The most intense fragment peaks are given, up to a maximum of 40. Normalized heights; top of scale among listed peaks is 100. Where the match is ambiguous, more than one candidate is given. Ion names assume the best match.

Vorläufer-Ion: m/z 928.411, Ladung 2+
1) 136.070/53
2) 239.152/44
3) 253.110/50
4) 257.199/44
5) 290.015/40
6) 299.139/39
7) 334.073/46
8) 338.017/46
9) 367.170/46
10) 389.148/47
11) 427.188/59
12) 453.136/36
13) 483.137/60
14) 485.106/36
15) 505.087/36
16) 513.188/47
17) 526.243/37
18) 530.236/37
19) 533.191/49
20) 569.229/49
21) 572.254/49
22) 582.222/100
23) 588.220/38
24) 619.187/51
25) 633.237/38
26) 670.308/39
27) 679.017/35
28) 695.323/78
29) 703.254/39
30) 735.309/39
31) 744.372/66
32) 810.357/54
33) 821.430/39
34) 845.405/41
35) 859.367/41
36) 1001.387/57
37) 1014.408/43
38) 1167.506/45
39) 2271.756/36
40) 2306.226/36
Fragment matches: 483.137 [b4], 582.222 [b5], 695.323 [b6], 810.357 [b7], 1167.506 [b10]
Potential peptides:
1) HDDDVIDIEDDLDDVI, 0.90
Modifications: none
Elemental formula: C77H118N18O35
Cleavages seen: 5 of 15
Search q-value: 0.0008
Protein match: Calnexin (CANX, P27824)
Protein's organism: Homo sapiens
Observed mass: 1854.807 Da

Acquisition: Biological source: Homo sapiens. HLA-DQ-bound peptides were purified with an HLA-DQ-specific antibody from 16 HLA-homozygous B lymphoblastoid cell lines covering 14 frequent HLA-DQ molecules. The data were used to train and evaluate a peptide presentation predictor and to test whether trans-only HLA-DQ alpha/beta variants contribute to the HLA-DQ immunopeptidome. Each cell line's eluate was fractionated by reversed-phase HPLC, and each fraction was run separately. Enzyme: none (no digestion step). Data were collected on TripleTOF 5600.